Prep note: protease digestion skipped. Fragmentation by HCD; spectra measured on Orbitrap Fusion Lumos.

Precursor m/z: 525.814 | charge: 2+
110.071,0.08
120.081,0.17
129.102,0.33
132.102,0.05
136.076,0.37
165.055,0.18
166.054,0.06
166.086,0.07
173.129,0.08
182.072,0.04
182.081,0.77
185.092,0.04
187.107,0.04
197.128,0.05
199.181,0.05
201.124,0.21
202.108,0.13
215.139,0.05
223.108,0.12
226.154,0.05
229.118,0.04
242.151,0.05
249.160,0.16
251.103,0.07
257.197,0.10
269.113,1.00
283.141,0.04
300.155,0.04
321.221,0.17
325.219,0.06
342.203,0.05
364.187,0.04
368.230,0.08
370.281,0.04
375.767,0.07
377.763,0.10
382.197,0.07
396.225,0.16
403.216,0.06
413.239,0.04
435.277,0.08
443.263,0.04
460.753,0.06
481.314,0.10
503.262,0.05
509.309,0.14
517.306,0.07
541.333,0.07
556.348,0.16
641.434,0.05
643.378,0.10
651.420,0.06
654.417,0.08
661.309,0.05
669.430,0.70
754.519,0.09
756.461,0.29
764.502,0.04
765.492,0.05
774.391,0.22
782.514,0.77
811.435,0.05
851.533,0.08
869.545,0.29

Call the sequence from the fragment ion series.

At charge 2+, a precursor m/z of 525.814 gives a neutral mass of 1049.613 Da.

y series, reading in from the C-terminus, initial value water plus a proton (19.018):
y1 182.081: +163.063 = Y
y2 269.113: +87.032 = S
y3 382.197: +113.084 = L/I
Beyond the last y ion, up to the whole peptide (MH+): 668.42 = an open gap

b-ion ladder, read starting at the N-terminus, from a single proton (1.007):
b2 257.197: +256.190 = a mass that would fit K + K
b? 443.263: +186.066 = a gap, perhaps W, or A + D, or E + G
b? 556.348: +113.085 = L/I
b? 669.430: +113.082 = L/I
b? 782.514: +113.084 = L/I
b? 869.545: +87.031 = S
Delta (MH+ - H2O - last b): 163.07 = Y

That gives (256.190 Da)(186.066 Da)LLLSY; these steps do not settle the rest. Each L may be isoleucine.

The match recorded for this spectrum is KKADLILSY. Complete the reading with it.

KK weighs 256.190, for the gap of 256.190.
AD weighs 186.064, for the gap of 186.066.
Peptide mass: 1049.612 Da (calculated).

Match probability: 99%
Peak assignments: 182.081 -> y1; 269.113 -> y2; 382.197 -> y3; 257.197 -> b2; 443.263 -> b4; 556.348 -> b5; 669.430 -> b6; 782.514 -> b7; 869.545 -> b8; 435.277 -> b8(2+); 251.103 -> y2-18; 364.187 -> y3-18; 651.420 -> b6-18; 764.502 -> b7-18; 765.492 -> b7-17; 851.533 -> b8-18; 641.434 -> a6; 754.519 -> a7; 517.306 -> precursor-17(2+); 173.129 -> int LS-28; 201.124 -> int LS; 229.118 -> int DL; 300.155 -> int ADL; 342.203 -> int DLI; 413.239 -> int ADLI; 136.076 -> imm. Y